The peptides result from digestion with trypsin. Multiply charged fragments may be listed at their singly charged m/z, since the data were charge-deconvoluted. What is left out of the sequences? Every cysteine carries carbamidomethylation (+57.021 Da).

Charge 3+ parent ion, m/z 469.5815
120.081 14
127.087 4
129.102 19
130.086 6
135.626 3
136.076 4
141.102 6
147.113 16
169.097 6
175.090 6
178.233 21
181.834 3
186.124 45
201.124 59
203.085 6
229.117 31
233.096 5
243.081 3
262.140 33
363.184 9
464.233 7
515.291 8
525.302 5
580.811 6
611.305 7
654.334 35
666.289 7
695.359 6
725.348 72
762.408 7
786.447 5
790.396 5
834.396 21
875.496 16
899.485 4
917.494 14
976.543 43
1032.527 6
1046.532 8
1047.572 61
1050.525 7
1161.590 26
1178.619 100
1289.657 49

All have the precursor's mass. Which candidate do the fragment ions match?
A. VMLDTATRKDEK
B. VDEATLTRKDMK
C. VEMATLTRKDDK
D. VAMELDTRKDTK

Option C: VEMATLTRKDDK. Match counts for b and y ions: 2 for A, 2 for B, 9 for C and 4 for D.

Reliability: secure, 99%
Peak identities:
ion	m/z
y10+	1178.619
y9+	1047.572
a2+	201.124
y11-H2O+	1289.657
y8+	976.543
y11++	654.334
y2+	262.140
b2+	229.117
y10-NH3+	1161.590
y1-H2O+	129.102
y7+	875.496
y1+	147.113
y9-H2O++	515.291
y6+	762.408
int. MA-CO	175.090
int. MA	203.085
y10-H2O++	580.811
y1-NH3+	130.086